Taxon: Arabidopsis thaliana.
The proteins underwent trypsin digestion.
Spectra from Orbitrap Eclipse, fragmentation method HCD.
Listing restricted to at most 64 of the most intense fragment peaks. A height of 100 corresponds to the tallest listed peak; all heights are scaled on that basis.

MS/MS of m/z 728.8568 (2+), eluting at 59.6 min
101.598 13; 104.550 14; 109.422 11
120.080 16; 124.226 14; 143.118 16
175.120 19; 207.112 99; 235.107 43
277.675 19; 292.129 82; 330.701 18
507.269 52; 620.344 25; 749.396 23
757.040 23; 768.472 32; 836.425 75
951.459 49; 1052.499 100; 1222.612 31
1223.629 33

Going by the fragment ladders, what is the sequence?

Precursor: m/z 728.8568; charge: 2+; neutral mass: 1455.699 Da.

y ladder, read from the C-terminal end, beginning with water plus a proton (19.018):
y1 175.120: +156.102 = R
y? 507.269: +332.149 = an unassigned stretch
y? 620.344: +113.075 = L/I
y? 749.396: +129.052 = E
y? 836.425: +87.029 = S
y? 951.459: +115.034 = D
y? 1052.499: +101.040 = T
y? 1222.612: +170.113 = tentatively A + V, or G + L/I, order unknown
Mass difference, last y ion to MH+: 234.09 = tentatively A + Y, or F + S, or H + P, order unknown

Here is the b series, read from the N-terminus and starting from a proton (1.007):
b2 235.107: +234.100 = tentatively A + Y, or F + S, or H + P, order unknown
b3 292.129: +57.022 = G

The complement of y 1052.499 lies 113.09 from b 292.129: L/I

Putting the steps together: <234.100>GLTDSEL<332.149>R. This is not a full sequence. Any L could be I.

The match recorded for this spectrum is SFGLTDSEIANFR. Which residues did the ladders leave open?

SF accounts for the 234.100 gap (calc. 234.100).
ANF accounts for the 332.149 gap (calc. 332.148).
Whole peptide: calculated 1455.699 Da, measured 1455.699.

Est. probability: 0.99
Labelled peaks: {"Imm-F": 120.080, "y1": 175.120, "a2": 207.112, "b2": 235.107, "b3": 292.129, "y4": 507.269, "y5": 620.344, "y6": 749.396, "y7": 836.425, "y8": 951.459, "y9": 1052.499, "y11": 1222.612}